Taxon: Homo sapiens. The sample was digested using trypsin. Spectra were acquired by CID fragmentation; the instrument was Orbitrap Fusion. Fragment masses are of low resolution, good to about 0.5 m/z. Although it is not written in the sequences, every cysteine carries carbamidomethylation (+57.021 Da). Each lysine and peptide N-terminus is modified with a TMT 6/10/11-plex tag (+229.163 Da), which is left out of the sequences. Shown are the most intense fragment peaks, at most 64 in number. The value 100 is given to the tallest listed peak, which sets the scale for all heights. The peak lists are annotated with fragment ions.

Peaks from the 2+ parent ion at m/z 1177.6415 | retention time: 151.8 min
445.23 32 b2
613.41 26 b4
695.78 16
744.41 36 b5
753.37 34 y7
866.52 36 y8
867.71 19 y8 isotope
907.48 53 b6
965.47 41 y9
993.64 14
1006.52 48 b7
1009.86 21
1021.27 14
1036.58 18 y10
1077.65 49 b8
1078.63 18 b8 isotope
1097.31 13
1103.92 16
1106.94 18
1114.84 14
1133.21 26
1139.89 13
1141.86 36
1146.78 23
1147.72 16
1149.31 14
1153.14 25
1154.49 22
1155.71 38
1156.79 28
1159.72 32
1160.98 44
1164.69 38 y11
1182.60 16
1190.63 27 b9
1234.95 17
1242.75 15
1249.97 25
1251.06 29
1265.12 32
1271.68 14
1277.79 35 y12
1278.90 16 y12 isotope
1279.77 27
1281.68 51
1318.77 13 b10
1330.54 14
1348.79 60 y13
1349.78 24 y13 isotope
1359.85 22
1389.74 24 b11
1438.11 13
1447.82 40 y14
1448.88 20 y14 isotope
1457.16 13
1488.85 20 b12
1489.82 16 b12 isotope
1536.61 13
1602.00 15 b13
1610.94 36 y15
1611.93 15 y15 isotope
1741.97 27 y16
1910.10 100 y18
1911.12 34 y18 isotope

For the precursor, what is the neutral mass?
It is 2353.268 Da, since (m/z − 1.00728) × 2 gives that value.

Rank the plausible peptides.
* NTPAMYVAIQAVLSLYASGR (prob. 99%)

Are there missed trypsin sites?
The peptide contains none.

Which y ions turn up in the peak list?
y7, y8, y9, y10, y11, y12, y13, y14, y15, y16 and y18.